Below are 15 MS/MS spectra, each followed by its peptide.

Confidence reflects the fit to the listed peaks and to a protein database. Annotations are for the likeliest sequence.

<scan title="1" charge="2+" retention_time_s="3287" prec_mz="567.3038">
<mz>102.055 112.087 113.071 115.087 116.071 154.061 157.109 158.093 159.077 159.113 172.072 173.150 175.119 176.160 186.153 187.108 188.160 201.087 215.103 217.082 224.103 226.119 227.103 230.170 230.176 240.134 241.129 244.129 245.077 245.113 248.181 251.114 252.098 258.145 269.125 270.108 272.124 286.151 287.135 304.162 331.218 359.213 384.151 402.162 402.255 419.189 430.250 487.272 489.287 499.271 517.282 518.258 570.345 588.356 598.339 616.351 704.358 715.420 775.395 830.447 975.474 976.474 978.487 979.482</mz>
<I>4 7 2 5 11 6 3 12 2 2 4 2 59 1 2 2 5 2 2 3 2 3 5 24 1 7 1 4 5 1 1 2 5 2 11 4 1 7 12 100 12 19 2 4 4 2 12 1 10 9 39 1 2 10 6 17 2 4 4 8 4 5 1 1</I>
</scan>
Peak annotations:
ion	m/z
imm. E	102.06
imm. R-NH3	112.09
y1-H2O	157.11
y1-NH3	158.09
int(AS)	159.08
int(SV-CO)	159.11
y1	175.12
int(SV)	187.11
int(VD)	215.10
int(DE-CO)	217.08
cleaved tag	230.17
int(ASV-H2O)	240.13
int(DE)	245.08
int(ASV)	258.15
y2-H2O	286.15
y2-NH3	287.14
y2	304.16
a1	331.22
b1	359.21
y3-NH3	402.16
a2	402.26
y3	419.19
b2	430.25
a3	489.29
b3-H2O	499.27
b3	517.28
y4	518.26
a4	588.36
b4-H2O	598.34
b4	616.35
y6	704.36
b5	715.42
y7	775.40
b6	830.45
Sequence: (+229.16)-EASVVDER
Reliability: 0.99

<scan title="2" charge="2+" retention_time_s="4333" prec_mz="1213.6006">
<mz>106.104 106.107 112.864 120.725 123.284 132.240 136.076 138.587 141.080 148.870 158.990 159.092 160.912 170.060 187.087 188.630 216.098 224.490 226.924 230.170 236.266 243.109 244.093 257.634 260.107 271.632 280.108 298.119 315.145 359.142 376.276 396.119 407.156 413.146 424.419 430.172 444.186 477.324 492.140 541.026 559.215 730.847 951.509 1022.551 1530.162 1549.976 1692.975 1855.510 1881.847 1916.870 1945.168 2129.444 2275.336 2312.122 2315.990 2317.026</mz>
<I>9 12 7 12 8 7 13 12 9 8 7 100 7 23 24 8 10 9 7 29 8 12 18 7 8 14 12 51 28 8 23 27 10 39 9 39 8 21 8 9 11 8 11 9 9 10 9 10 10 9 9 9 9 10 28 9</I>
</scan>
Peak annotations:
ion	m/z
imm. Y	136.08
imm. W	159.09
cleaved tag	230.17
b2-H2O	298.12
y1	376.28
int(QDY)	407.16
int(WQD)	430.17
b3	444.19
y2	477.32
b4	559.22
y6	951.51
y7	1022.55
Sequence: (+42.01)-SWQDYVDNQLLASQC(+57.02)VTK(+229.16)
Reliability: 0.90

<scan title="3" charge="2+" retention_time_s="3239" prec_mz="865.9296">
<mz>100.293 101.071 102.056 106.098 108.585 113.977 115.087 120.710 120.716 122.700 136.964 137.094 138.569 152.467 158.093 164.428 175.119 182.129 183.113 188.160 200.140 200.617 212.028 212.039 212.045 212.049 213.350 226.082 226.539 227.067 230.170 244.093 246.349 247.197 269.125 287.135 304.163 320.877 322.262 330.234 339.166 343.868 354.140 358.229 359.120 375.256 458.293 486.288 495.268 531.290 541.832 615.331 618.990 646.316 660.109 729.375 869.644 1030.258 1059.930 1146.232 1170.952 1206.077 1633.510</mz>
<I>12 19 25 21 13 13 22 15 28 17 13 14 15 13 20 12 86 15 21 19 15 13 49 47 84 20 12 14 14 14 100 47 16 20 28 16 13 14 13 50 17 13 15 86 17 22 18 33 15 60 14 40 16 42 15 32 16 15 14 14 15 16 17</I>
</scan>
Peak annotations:
ion	m/z
imm. Q	101.07
imm. E	102.06
y1-NH3	158.09
y1	175.12
cleaved tag	230.17
y2-NH3	287.14
y2	304.16
a1	330.23
b1	358.23
int(QDD)	359.12
a2	458.29
b2	486.29
y4	531.29
b3	615.33
y5	646.32
b4	729.38
Sequence: (+229.16)-QQENLQDDQVER
Reliability: 0.99

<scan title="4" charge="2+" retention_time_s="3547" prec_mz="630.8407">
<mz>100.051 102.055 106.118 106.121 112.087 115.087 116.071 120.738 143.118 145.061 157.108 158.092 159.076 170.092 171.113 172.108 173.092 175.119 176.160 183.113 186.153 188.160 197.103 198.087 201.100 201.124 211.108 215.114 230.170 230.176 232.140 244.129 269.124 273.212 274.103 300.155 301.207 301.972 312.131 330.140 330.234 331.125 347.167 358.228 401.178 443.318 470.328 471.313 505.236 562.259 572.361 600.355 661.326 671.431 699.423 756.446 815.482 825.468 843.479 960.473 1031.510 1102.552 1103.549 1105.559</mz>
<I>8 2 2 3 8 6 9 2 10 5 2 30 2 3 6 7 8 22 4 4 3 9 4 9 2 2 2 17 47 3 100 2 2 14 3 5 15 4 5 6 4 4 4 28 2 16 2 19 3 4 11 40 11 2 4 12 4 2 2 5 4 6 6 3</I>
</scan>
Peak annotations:
ion	m/z
imm. E	102.06
imm. R-NH3	112.09
int(GI-CO)	143.12
int(GS)	145.06
y1-H2O	157.11
y1-NH3	158.09
int(SA)	159.08
int(GI)	171.11
y1	175.12
y2-NH3	215.11
cleaved tag	230.17
y2	232.14
int(VGS)	244.13
a1	273.21
int(SAD)	274.10
int(GIE)	300.16
b1	301.21
y3-NH3	330.14
a2	330.23
int(GSAD)	331.13
y3	347.17
b2	358.23
y4-NH3	401.18
a3	443.32
b3	471.31
y5	505.24
y6	562.26
a4	572.36
b4	600.36
y7	661.33
a5	671.43
b5	699.42
b6	756.45
a7	815.48
b7-H2O	825.47
b7	843.48
y10	960.47
Sequence: (+229.16)-AGIEVGSADGR
Reliability: 0.99

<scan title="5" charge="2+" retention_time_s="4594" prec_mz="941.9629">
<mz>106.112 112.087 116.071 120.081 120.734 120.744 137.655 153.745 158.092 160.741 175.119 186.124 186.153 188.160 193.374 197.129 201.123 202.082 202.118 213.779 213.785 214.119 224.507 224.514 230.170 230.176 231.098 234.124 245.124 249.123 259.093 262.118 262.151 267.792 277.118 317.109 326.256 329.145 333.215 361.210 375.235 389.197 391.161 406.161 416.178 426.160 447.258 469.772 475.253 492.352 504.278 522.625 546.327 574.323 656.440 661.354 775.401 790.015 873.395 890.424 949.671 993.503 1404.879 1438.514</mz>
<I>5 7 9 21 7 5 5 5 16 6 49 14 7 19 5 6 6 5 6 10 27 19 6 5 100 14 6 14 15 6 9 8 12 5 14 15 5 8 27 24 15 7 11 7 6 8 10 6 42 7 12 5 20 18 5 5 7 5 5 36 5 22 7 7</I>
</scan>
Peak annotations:
ion	m/z
imm. R-NH3	112.09
imm. F	120.08
y1-NH3	158.09
y1	175.12
int(NV-CO)	186.12
int(LS)	201.12
int(SN)	202.08
int(NV)	214.12
cleaved tag	230.17
int(EE-CO)	231.10
int(NF-CO)	234.12
y2-NH3	245.12
int(FE-CO)	249.12
int(EE)	259.09
int(NF)	262.12
y2	262.15
int(FE)	277.12
int(SND)	317.11
int(NDV)	329.15
a1	333.22
b1	361.21
y3	375.24
int(NFE)	391.16
int(FEE)	406.16
int(VSND)	416.18
a2	447.26
b2	475.25
y4	504.28
a3	546.33
b3	574.32
b4	661.35
b5	775.40
b6-NH3	873.40
b6	890.42
y8	993.50
Sequence: (+229.16)-MNVSNDVNFEELSR
Reliability: 0.99

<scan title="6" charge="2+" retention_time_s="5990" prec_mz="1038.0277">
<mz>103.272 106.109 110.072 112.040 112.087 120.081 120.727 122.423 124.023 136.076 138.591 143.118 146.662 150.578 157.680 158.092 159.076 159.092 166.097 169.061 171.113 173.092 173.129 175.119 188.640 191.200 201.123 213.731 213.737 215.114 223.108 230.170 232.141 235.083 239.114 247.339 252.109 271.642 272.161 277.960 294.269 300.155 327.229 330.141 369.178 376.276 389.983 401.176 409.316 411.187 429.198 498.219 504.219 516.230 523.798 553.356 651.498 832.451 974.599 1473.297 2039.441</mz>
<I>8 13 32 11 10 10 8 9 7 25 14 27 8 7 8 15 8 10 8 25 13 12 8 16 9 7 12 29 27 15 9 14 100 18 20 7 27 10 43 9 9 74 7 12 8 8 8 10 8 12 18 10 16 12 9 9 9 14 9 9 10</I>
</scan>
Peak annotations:
ion	m/z
imm. H	110.07
imm. R-NH3	112.09
imm. Y	136.08
int(GL-CO)	143.12
y1-NH3	158.09
a2	159.08
b2-H2O	169.06
int(GL)	171.11
int(TA)	173.09
int(TV-CO)	173.13
y1	175.12
int(TV)	201.12
y2-NH3	215.11
y2	232.14
int(HT)	239.11
int(NH)	252.11
a3	272.16
b3	300.16
y3-NH3	330.14
y4-NH3	401.18
b4-H2O	411.19
b4	429.20
b5-H2O	498.22
b5	516.23
y8	832.45
Sequence: (+42.01)-SGLESYINHTVSIITADGR
Reliability: 0.90

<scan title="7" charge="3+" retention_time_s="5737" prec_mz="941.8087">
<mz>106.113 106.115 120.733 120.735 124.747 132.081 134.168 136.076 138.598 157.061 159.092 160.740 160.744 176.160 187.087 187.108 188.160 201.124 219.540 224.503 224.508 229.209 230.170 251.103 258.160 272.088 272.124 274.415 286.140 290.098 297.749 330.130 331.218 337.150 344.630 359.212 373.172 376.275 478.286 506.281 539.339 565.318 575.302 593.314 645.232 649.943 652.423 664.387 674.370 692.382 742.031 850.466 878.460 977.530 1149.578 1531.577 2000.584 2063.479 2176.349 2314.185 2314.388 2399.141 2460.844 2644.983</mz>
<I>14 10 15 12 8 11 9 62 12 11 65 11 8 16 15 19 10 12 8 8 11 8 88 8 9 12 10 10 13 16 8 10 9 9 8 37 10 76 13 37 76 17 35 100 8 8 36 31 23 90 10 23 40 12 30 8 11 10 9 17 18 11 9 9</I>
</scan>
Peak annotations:
ion	m/z
imm. Y	136.08
imm. W	159.09
int(SV)	187.11
int(LS)	201.12
cleaved tag	230.17
int(SSD-H2O)	272.09
int(VGD)	272.12
int(GDL)	286.14
int(SSD)	290.10
int(DVD)	330.13
a1	331.22
b1	359.21
int(GDLS)	373.17
y1	376.28
a2	478.29
b2	506.28
y2	539.34
a3	565.32
b3-H2O	575.30
b3	593.31
y3	652.42
a4	664.39
b4-H2O	674.37
b4	692.38
a5	850.47
b5	878.46
b6	977.53
b8	1149.58
Sequence: (+229.16)-EFSVWVGDLSSDVDDYQLYK(+229.16)
Reliability: 0.99

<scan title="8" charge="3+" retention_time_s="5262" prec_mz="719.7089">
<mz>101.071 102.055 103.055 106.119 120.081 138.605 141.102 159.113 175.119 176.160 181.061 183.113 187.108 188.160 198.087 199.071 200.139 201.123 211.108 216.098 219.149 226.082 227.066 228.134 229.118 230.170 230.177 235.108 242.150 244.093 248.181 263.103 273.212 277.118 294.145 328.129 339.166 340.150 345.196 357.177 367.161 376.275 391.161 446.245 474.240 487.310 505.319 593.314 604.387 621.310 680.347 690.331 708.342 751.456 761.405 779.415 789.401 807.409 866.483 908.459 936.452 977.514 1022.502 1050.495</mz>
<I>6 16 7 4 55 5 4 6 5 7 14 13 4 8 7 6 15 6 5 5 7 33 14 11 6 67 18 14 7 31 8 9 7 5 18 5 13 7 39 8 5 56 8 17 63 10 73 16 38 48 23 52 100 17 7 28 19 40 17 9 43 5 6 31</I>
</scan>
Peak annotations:
ion	m/z
imm. Q	101.07
imm. E	102.06
imm. F	120.08
int(SV-CO)	159.11
int(SV)	187.11
int(NL-CO)	200.14
int(VE-CO)	201.12
int(VE-H2O)	211.11
int(EN-CO)	216.10
int(EN-H2O)	226.08
int(NL)	228.13
int(VE)	229.12
cleaved tag	230.17
int(FS)	235.11
int(LQ)	242.15
int(EN)	244.09
int(DF)	263.10
int(EF)	277.12
int(ENL-H2O)	339.17
b1	345.20
int(ENL)	357.18
y1	376.28
int(QDF)	391.16
a2	446.25
b2	474.24
y2-H2O	487.31
y2	505.32
a3	593.31
y3	604.39
b3	621.31
a4	680.35
b4-H2O	690.33
b4	708.34
y4	751.46
a5	779.42
b5-H2O	789.40
b5	807.41
y5	866.48
a6	908.46
b6	936.45
y6-NH3	977.51
a7	1022.50
b7	1050.50
Sequence: (+229.16)-DEFSVENLQDFVEK(+229.16)
Reliability: 0.99

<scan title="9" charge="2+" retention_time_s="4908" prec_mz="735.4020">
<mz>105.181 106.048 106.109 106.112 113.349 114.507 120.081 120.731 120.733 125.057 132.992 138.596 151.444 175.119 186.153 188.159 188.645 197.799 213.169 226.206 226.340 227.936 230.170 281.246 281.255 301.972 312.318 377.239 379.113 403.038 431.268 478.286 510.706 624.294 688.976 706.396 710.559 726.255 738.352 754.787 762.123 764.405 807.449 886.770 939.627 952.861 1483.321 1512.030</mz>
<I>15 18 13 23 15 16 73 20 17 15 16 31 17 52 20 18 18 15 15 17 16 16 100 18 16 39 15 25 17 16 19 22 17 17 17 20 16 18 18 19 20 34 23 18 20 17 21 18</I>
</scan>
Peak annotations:
ion	m/z
imm. F	120.08
y1	175.12
cleaved tag	230.17
b1	377.24
b2	478.29
b4	706.40
y6	764.41
b5	807.45
Sequence: (+229.16)-FTLDTNNFIR
Reliability: 0.98

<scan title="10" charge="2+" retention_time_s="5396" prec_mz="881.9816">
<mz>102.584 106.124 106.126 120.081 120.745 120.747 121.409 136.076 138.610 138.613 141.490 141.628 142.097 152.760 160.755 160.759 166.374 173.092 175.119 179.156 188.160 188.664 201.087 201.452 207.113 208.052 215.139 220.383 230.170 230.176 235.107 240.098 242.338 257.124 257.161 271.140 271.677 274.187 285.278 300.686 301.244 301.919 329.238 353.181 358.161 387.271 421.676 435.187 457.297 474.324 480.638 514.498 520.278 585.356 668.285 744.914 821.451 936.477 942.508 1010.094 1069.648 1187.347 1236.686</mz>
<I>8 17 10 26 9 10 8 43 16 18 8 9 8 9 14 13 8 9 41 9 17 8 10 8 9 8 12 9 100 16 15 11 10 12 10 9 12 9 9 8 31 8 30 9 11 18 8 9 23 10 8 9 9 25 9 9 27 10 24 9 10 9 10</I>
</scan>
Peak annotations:
ion	m/z
imm. Y	136.08
y1	175.12
cleaved tag	230.17
y2-NH3	257.16
y2	274.19
a1	301.24
b1	329.24
int(LED)	358.16
y3	387.27
int(AYAE)	435.19
b2	457.30
b3	585.36
y7	821.45
y8	936.48
b6	942.51
Sequence: (+229.16)-VQQLEDAYAELVR
Reliability: 0.99

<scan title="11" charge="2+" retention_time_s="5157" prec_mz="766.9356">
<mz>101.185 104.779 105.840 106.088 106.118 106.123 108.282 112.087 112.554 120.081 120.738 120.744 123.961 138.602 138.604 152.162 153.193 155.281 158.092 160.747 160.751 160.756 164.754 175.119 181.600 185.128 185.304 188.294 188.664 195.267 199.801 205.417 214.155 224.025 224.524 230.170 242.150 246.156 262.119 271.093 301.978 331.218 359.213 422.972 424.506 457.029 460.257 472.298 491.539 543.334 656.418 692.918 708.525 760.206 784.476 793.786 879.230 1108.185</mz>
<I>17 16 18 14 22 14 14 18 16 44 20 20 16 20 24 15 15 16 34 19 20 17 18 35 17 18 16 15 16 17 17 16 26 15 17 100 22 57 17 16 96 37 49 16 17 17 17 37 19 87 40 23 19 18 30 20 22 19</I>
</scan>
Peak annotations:
ion	m/z
imm. R-NH3	112.09
imm. F	120.08
y1-NH3	158.09
y1	175.12
cleaved tag	230.17
y2	246.16
a1	331.22
b1	359.21
b2	472.30
b3	543.33
b4	656.42
b5	784.48
Sequence: (+229.16)-ELAIQIFNEAR
Reliability: 0.99

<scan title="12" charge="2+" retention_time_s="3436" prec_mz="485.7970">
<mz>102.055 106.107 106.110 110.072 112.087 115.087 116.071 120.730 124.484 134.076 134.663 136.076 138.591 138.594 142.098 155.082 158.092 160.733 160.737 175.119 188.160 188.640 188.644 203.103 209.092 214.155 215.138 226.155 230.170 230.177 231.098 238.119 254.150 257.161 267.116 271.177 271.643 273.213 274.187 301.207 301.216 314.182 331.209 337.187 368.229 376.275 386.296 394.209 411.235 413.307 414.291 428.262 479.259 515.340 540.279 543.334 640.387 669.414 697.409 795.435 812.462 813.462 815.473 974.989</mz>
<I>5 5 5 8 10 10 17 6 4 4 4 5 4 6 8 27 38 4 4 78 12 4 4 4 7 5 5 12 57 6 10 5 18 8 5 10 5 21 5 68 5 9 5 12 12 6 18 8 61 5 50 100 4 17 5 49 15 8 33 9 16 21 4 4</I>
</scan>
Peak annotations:
ion	m/z
imm. E	102.06
imm. R-NH3	112.09
int(PG)	155.08
y1-NH3	158.09
y1	175.12
cleaved tag	230.17
int(PGV)	254.15
y2-NH3	257.16
a1	273.21
y2	274.19
b1	301.21
y3-NH3	314.18
y3	331.21
a2	386.30
y4-NH3	411.24
b2	414.29
y4	428.26
a3	515.34
y5-NH3	540.28
b3	543.33
b4	640.39
a5	669.41
b5	697.41
Sequence: (+229.16)-AIEPGVR
Reliability: 0.99

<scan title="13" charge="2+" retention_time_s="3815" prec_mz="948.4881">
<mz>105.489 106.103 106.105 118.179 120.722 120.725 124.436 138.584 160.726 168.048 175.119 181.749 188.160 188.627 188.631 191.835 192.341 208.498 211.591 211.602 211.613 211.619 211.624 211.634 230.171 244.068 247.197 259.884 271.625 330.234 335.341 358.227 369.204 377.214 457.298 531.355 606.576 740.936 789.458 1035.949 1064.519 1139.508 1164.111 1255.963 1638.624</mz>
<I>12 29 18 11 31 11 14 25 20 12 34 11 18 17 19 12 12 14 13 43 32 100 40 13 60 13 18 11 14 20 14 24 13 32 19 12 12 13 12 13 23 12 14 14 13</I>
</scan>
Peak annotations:
ion	m/z
y1	175.12
cleaved tag	230.17
a1	330.23
b1	358.23
y3	377.21
b2	457.30
b8	1064.52
Sequence: (+229.16)-QVNYTDGGVVAADTTR
Reliability: 0.90

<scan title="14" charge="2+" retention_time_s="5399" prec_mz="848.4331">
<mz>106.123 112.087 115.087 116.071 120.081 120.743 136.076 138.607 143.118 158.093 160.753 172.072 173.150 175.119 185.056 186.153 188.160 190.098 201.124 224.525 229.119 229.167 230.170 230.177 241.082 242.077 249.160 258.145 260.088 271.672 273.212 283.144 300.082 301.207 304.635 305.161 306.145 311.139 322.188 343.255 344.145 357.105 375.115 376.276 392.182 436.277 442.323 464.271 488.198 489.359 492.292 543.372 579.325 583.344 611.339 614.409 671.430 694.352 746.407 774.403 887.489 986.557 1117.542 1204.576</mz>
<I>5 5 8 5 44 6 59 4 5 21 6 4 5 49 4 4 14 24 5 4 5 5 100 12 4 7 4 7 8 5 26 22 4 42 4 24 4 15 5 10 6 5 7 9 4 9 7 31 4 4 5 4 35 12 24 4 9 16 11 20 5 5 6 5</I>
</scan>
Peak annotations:
ion	m/z
imm. R-NH3	112.09
imm. F	120.08
imm. Y	136.08
y1-NH3	158.09
y1	175.12
int(LD-CO)	201.12
int(LD)	229.12
cleaved tag	230.17
int(DSG-H2O)	242.08
int(SGI)	258.15
int(DSG)	260.09
a1	273.21
int(YF-CO)	283.14
b1	301.21
y2-NH3	305.16
int(YF)	311.14
y2	322.19
int(LDD)	344.15
int(DDSG)	375.12
int(YLD)	392.18
a2	436.28
b2	464.27
y4	492.29
y5	579.33
a3	583.34
b3	611.34
y6	694.35
a4	746.41
b4	774.40
b5	887.49
b7	1117.54
b8	1204.58
Sequence: (+229.16)-AYFYLDDSGIFR
Reliability: 0.99

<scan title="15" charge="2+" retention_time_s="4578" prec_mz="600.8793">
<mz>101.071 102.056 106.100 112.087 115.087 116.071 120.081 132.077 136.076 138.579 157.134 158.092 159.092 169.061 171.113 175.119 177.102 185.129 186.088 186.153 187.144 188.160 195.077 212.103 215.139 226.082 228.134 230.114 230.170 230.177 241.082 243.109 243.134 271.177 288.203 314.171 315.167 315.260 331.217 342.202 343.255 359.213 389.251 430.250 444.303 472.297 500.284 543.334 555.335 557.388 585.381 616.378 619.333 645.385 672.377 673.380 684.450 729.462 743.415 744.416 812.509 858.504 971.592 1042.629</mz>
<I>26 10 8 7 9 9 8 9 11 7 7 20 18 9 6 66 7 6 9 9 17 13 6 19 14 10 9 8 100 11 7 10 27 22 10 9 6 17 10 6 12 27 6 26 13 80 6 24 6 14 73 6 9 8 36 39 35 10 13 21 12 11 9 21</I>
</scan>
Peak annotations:
ion	m/z
imm. Q	101.07
imm. E	102.06
imm. R-NH3	112.09
y1-NH3	158.09
y1	175.12
cleaved tag	230.17
y2-NH3	271.18
y2	288.20
a1	315.26
int(ELV)	342.20
b1	343.26
y3	389.25
a2	444.30
b2	472.30
y4-NH3	500.28
a3	557.39
b3	585.38
y5	616.38
b4	684.45
y6	729.46
b5	812.51
y7	858.50
Sequence: (+229.16)-IELVQTIR
Reliability: 0.99

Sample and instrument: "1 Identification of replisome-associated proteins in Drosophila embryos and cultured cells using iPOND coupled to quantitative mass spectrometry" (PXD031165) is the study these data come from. Organism of origin: Drosophila melanogaster. iPOND (isolation of proteins on nascent DNA) coupled to TMT quantitative proteomics was used to identify replication fork-associated proteins in post-MZT Drosophila embryos and cultured S2 cells. EdU pulse-labelled samples were compared with thymidine chase controls across biological replicates multiplexed in one TMT experiment per system. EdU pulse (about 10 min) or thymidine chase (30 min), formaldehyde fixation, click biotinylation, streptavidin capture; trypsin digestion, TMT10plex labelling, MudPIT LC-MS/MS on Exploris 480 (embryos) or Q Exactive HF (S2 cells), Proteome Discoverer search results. Digestion: trypsin. Fragmentation was carried out by HCD.